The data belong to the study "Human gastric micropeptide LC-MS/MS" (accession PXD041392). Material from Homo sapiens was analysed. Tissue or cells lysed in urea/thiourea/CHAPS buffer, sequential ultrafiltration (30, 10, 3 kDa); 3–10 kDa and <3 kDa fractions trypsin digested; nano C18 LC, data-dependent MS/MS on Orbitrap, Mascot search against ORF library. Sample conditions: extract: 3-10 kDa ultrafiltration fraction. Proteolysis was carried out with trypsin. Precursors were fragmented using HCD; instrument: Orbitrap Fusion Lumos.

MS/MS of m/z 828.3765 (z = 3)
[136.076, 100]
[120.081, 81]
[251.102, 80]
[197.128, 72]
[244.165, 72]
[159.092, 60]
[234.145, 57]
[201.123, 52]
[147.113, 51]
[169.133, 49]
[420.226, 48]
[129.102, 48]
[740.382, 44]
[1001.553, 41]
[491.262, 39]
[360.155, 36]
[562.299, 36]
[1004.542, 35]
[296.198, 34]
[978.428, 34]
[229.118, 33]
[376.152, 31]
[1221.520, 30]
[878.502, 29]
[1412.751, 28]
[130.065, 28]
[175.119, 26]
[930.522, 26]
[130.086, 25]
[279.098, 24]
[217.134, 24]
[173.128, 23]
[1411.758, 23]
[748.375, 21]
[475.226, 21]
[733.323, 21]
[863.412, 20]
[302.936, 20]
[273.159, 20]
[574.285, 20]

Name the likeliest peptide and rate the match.
DYPVVSIEDPFDQDDWAAWSK
Posterior probability: 99%
Competing matches: -

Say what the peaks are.
y1 +K at 147.113 | y2 +S at 234.145 | y3 +W at 420.226 | y4 +A at 491.262 | y5 +A at 562.299 | y6 +W at 748.375 | y7 +D at 863.412 | y8 +D at 978.428 | y10 +DQ at 1221.520 | y12^2 +PF at 733.323 | b2 +DY at 279.098 | b3 +P at 376.152 | b4 +V at 475.226 | b5 +V at 574.285 | y1-H2O at 129.102 | y1-NH3 at 130.086 | a2 at 251.102 | internal-PV-CO at 169.133 | internal-SI-CO at 173.128 | internal-PV at 197.128 | internal-SI at 201.123 | internal-PVV at 296.198 | internal-DPF at 360.155 | immonium F at 120.081 | immonium Y at 136.076 | immonium W at 159.092